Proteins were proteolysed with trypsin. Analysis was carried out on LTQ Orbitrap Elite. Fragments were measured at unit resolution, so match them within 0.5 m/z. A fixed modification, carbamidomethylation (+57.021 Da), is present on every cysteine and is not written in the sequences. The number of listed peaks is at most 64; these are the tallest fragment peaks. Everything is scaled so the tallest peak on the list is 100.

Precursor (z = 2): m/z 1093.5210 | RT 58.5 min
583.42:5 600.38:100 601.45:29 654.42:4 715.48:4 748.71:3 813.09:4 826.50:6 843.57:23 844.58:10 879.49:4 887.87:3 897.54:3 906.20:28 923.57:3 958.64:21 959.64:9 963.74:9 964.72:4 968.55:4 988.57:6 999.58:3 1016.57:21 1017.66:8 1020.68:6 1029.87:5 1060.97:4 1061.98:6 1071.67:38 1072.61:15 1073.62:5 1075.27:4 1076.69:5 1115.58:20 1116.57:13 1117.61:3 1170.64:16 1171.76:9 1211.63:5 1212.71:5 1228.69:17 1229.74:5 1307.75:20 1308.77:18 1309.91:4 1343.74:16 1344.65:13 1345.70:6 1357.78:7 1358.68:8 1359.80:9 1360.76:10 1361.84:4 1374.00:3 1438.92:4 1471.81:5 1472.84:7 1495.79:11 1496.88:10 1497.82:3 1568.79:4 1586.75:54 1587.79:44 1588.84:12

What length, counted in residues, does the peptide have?
Number of residues: 19.

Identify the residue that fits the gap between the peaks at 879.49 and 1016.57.
The gap is 137.08, which matches histidine (H), residue mass 137.06.

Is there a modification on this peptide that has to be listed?
None to report.

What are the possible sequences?
FLDWEGMHVLDQDPSAAVR, 99%

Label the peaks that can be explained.
583.42 -> y6-NH3, 600.38 -> y6, 601.45 -> y6 isotope, 654.42 -> y12(2+), 715.48 -> y7, 813.09 -> y15(2+), 826.50 -> y8-NH3, 843.57 -> y8, 844.58 -> y8 isotope, 879.49 -> b7, 906.20 -> y16(2+), 958.64 -> y9, 959.64 -> y9 isotope, 963.74 -> y17(2+), 988.57 -> a8, 1016.57 -> b8, 1017.66 -> b8 isotope, 1071.67 -> y10, 1072.61 -> y10 isotope, 1115.58 -> b9, 1116.57 -> b9 isotope, 1170.64 -> y11, 1171.76 -> y11 isotope, 1228.69 -> b10, 1229.74 -> b10 isotope, 1307.75 -> y12, 1308.77 -> y12 isotope, 1343.74 -> b11, 1344.65 -> b11 isotope, 1438.92 -> y13, 1471.81 -> b12, 1495.79 -> y14, 1496.88 -> y14 isotope, 1568.79 -> b13-H2O, 1586.75 -> b13, 1587.79 -> b13 isotope